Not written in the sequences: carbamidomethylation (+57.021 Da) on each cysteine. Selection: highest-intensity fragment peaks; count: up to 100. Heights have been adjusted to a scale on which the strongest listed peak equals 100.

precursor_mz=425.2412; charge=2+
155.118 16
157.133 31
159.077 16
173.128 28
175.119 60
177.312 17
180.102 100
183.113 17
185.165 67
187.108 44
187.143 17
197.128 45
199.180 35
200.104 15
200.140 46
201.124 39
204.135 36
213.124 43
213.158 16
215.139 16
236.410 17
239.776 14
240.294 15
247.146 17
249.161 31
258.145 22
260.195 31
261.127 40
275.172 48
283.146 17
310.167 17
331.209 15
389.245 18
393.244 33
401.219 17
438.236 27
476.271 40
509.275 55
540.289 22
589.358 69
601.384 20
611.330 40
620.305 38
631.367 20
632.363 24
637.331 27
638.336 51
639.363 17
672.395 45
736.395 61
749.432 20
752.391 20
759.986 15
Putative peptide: LM[Oxidation]LSIEK
Estimated confidence: 98%
Formula: C37H68N8O12S
Calculated mass: 848.4677 Da
Protein's organism: Aquifex aeolicus
Precursor neutral mass: 848.468 Da
Marked peaks: 589.358 [y5], 736.395 [y6], 197.128 [b2-CH4SO], 672.395 [y6-CH4SO], 476.271 [y4], 261.127 [b2], 393.244 [p-CH4SO++], 258.145 [y2-H2O], 389.245 [y3]

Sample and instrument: Sample: Aquifex aeolicus. Conditions of this sample: strain: VF5; material: cells; medium: SME mineral medium with thiosulfate under H2/CO2; time: late exponential phase; extract: total protein extract (5% SDS), S-Trap digestion. Digestion enzyme: trypsin. Instrument = Q Exactive; fragmentation = HCD.